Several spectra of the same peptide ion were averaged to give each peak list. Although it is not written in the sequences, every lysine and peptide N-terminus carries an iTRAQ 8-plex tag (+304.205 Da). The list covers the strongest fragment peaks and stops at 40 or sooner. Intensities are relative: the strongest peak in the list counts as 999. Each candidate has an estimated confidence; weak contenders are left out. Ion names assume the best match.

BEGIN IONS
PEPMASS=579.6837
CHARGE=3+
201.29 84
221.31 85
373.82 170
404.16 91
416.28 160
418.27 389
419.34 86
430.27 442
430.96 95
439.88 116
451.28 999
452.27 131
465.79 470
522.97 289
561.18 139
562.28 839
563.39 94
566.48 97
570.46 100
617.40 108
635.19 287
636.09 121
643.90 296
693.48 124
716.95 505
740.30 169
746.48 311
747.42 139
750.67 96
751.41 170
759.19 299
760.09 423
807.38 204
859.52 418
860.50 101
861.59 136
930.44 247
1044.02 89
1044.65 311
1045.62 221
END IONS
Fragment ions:
* 451.28 = y1
* 693.48 = y3
* 807.38 = y4
* 404.16 = y4^2
* 439.88 = y5^2
* 561.18 = y7^2
* 418.27 = b1
* 617.40 = b3
* 746.48 = b4
* 373.82 = b4^2
* 859.52 = b5
* 430.27 = b5^2
* 930.44 = b6
* 465.79 = b6^2
* 1044.65 = b7
* 522.97 = b7^2
* 643.90 = b9^2
* 570.46 = b8-H2O^2
* 419.34 = b1 M+1
* 452.27 = y1 M+1
* 747.42 = b4 M+1
* 860.50 = b5 M+1
* 1045.62 = b7 M+1
Best candidate: IAQEIANLEK 0.99
Modified residues: only the fixed ones
Monoisotopic mass: 1736.0294 Da
Intensity explained: 61%
Cleavages seen: 7 of 9
Organism: Arabidopsis thaliana
Order not fixed by the main ion series: A2-Q3, L8-E9

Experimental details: organism=Arabidopsis thaliana. The spectra were recorded with CID fragmentation. The fragment scans are low resolution (about ±0.5 m/z).